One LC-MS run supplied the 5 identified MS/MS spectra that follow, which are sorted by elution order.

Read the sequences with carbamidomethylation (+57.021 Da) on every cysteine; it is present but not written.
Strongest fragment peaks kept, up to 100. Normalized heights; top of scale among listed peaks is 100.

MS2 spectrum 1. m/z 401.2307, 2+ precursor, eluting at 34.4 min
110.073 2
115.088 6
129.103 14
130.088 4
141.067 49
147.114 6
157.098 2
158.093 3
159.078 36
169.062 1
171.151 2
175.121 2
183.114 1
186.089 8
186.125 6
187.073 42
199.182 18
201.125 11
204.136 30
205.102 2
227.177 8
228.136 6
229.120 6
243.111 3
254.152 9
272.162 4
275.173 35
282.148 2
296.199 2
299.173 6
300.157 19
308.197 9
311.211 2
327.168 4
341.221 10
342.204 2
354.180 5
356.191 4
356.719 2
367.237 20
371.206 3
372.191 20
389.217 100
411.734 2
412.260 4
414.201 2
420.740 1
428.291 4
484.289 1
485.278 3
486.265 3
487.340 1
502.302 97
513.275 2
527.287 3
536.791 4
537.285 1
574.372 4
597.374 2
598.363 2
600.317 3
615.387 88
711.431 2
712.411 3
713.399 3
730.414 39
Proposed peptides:
  ADLINAGK, probability 99%
Backbone bonds with an ion: 7 of 7
Peak labels: 147.114 = y1, 204.136 = y2, 275.173 = y3, 389.217 = y4, 502.302 = y5, 615.387 = y6, 308.197 = y6 2+, 730.414 = y7, 187.073 = b2, 300.157 = b3, 527.287 = b5, 129.103 = y1-H2O, 130.088 = y1-NH3, 186.125 = y2-H2O, 371.206 = y4-H2O, 372.191 = y4-NH3, 485.278 = y5-NH3, 598.363 = y6-NH3, 712.411 = y7-H2O, 169.062 = b2-H2O, 282.148 = b3-H2O, 159.078 = a2, 272.162 = a3, 158.093 = int NA-CO, 186.089 = int NA, 199.182 = int LI-CO, 201.125 = int DL-CO, 227.177 = int LI, 228.136 = int IN, 229.120 = int DL, 243.111 = int NAG, 299.173 = int INA, 341.221 = int LIN, 342.204 = int DLI, 412.260 = int LINA

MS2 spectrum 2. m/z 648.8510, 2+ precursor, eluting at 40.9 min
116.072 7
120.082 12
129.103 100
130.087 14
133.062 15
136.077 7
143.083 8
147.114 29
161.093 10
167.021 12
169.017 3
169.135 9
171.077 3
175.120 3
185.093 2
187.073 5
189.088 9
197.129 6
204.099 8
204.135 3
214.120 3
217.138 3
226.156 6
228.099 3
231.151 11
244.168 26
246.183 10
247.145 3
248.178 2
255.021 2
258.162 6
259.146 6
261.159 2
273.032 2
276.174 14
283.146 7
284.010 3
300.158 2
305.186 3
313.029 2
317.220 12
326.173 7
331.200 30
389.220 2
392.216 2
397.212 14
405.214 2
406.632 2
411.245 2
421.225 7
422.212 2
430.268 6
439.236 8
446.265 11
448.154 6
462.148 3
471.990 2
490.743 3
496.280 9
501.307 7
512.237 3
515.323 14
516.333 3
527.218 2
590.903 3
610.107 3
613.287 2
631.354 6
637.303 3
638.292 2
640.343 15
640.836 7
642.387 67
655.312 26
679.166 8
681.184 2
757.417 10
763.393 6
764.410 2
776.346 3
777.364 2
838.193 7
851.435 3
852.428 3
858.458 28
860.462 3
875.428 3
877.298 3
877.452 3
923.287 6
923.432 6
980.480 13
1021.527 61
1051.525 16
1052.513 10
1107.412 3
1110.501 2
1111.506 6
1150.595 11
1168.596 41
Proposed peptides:
  KFYTDPVEAVK, probability 99%
Backbone bonds with an ion: 9 of 10
Taxon: Homo sapiens
Peak labels: 147.114 = y1, 246.183 = y2, 317.220 = y3, 446.265 = y4, 642.387 = y6, 757.417 = y7, 858.458 = y8, 1021.527 = y9, 1168.596 = y10, 276.174 = b2, 439.236 = b3, 655.312 = b5, 851.435 = b7, 980.480 = b8, 490.743 = b8 2+, 1051.525 = b9, 1150.595 = b10, 129.103 = y1-H2O, 130.087 = y1-NH3, 258.162 = b2-H2O, 259.146 = b2-NH3, 421.225 = b3-H2O, 422.212 = b3-NH3, 637.303 = b5-H2O, 638.292 = b5-NH3, 248.178 = a2, 411.245 = a3, 640.343 = precursor-NH3 2+, 169.135 = int PV-CO, 197.129 = int PV, 300.158 = int VEA, 326.173 = int PVE, 397.212 = int PVEA, 496.280 = int PVEAV, 527.218 = int FYTD, 120.082 = imm. F, 136.077 = imm. Y

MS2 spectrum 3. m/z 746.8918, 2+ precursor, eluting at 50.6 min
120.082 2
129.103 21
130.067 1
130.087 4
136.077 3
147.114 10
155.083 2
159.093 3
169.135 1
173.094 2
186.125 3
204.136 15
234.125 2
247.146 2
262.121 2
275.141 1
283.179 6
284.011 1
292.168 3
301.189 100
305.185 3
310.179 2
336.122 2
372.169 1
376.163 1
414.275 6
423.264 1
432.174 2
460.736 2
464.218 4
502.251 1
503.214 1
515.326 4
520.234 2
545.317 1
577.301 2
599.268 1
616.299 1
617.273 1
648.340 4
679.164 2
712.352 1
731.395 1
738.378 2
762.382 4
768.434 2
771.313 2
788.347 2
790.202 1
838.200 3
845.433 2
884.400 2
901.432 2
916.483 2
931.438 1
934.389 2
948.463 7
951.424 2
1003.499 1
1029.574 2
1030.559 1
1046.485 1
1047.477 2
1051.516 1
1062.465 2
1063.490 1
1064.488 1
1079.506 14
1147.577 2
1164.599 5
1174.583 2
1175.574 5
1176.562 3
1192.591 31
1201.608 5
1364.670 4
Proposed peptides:
  KYGDLANWMIPGK, probability 99%
Backbone bonds with an ion: 11 of 12
Peak labels: 147.114 = y1, 204.136 = y2, 301.189 = y3, 414.275 = y4, 545.317 = y5, 731.395 = y6, 845.433 = y7, 916.483 = y8, 1201.608 = y11, 1364.670 = y12, 292.168 = b2, 464.218 = b4, 577.301 = b5, 648.340 = b6, 762.382 = b7, 948.463 = b8, 1079.506 = b9, 1192.591 = b10, 129.103 = y1-H2O, 130.087 = y1-NH3, 186.125 = y2-H2O, 283.179 = y3-H2O, 275.141 = b2-NH3, 931.438 = b8-NH3, 1174.583 = b10-H2O, 1175.574 = b10-NH3, 1051.516 = a9, 1164.599 = a10, 738.378 = precursor-NH3 2+, 155.083 = int PG, 336.122 = int YGD, 372.169 = int ANW, 432.174 = int NWM, 503.214 = int ANWM, 136.077 = imm. Y, 159.093 = imm. W

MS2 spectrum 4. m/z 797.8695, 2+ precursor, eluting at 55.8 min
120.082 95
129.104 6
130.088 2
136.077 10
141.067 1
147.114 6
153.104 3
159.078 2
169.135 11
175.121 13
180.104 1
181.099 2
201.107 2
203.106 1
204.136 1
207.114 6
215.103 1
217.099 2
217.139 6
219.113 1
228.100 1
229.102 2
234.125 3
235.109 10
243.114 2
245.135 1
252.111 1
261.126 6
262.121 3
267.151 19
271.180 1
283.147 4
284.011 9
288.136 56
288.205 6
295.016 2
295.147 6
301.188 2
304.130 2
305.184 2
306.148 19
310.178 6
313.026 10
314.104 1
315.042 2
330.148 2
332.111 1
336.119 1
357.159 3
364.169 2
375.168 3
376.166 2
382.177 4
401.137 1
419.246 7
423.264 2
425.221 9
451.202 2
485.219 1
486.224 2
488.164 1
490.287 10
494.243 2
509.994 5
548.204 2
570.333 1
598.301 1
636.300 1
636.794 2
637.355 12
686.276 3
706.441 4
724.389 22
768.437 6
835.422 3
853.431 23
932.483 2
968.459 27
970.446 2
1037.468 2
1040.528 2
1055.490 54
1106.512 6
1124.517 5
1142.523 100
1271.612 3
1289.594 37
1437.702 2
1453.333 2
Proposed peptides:
  ASFFSSDESFAMIR, probability 99%
Backbone bonds with an ion: 12 of 13
Taxon: Homo sapiens
Peak labels: 175.121 = y1, 288.205 = y2, 419.246 = y3, 490.287 = y4, 637.355 = y5, 724.389 = y6, 853.431 = y7, 968.459 = y8, 1055.490 = y9, 1142.523 = y10, 1289.594 = y11, 159.078 = b2, 306.148 = b3, 271.180 = y2-NH3, 835.422 = y7-H2O, 1124.517 = y10-H2O, 636.300 = y11-H2O 2+, 141.067 = b2-H2O, 288.136 = b3-H2O, 207.114 = int SF-CO, 217.099 = int SF-H2O, 217.139 = int MI-CO, 219.113 = int FA, 235.109 = int SF, 245.135 = int MI, 267.151 = int FF-CO, 295.147 = int FF, 332.111 = int SDE, 364.169 = int SFF-H2O, 382.177 = int SFF, 120.082 = imm. F

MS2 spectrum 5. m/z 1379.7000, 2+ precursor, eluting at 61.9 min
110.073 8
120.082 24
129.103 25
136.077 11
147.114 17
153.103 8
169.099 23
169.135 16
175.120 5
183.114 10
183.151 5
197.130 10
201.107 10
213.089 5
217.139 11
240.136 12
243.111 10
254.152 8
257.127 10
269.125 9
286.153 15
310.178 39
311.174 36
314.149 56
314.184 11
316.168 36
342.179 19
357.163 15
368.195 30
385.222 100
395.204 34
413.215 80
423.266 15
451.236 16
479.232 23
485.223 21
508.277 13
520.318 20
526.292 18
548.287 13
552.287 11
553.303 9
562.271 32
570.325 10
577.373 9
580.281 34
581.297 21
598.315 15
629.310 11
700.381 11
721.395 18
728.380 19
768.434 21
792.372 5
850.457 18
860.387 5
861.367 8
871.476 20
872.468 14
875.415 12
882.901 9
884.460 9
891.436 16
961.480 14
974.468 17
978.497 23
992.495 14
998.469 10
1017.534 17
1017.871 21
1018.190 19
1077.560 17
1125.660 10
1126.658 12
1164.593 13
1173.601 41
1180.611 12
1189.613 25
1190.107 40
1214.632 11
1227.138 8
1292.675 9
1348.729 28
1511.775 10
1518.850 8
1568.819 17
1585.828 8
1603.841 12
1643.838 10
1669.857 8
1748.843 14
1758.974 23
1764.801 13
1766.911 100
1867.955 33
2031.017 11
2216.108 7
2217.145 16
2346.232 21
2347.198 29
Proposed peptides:
  AGGAGVPAFYTPTGYGTLVQEGGSPIKY, probability 99%
Backbone bonds with an ion: 16 of 27
Taxon: Homo sapiens
Peak labels: 310.178 = y2, 423.266 = y3, 520.318 = y4, 721.395 = y7, 978.497 = y9, 1077.560 = y10, 1348.729 = y13, 1511.775 = y14, 1568.819 = y15, 1669.857 = y16, 1766.911 = y17, 1867.955 = y18, 2031.017 = y19, 1173.601 = y22 2+, 257.127 = b4, 314.149 = b5, 413.215 = b6, 728.380 = b9, 891.436 = b10, 992.495 = b11, 961.480 = y9-NH3, 1164.593 = y22-H2O 2+, 1214.632 = y23-NH3 2+, 395.204 = b6-H2O, 974.468 = b11-H2O, 286.153 = a5, 385.222 = a6, 700.381 = a9, 243.111 = int GGAG, 254.152 = int GVP, 316.168 = int PAF, 479.232 = int PAFY, 580.281 = int PAFYT, 120.082 = imm. F, 136.077 = imm. Y

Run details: The sample derives from Homo sapiens. The peptide ions were fragmented by HCD.